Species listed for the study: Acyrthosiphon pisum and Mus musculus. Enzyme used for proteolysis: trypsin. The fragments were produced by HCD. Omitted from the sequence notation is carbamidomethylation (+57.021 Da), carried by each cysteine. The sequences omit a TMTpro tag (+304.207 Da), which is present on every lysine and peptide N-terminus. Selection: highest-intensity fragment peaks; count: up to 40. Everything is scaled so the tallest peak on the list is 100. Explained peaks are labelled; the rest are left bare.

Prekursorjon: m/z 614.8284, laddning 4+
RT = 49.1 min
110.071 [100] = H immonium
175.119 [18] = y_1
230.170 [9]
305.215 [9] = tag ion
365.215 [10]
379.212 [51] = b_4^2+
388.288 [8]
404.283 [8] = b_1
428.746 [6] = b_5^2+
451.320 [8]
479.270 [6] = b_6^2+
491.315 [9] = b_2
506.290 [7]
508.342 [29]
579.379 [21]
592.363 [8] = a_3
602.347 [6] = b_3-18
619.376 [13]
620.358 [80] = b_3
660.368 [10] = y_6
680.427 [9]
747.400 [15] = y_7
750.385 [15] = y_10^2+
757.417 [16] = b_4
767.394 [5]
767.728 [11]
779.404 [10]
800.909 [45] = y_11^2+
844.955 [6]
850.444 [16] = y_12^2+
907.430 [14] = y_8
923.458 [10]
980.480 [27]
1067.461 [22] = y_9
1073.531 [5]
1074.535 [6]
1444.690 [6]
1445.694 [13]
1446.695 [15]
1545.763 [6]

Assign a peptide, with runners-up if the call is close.
VSEHVTKCCSGSLVER
Probability correct: 0.99
Other contenders: n/a

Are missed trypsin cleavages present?
No cut occurred after K7, so the count is 1.

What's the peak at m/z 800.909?
m/z 800.909, ion y_11^2+, the last 11 residues (TKCCSGSLVER), charge 2+.

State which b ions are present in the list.
b1, b2, b3, b4, b5 and b6.

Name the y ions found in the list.
y1, y6, y7, y8, y9, y10, y11 and y12.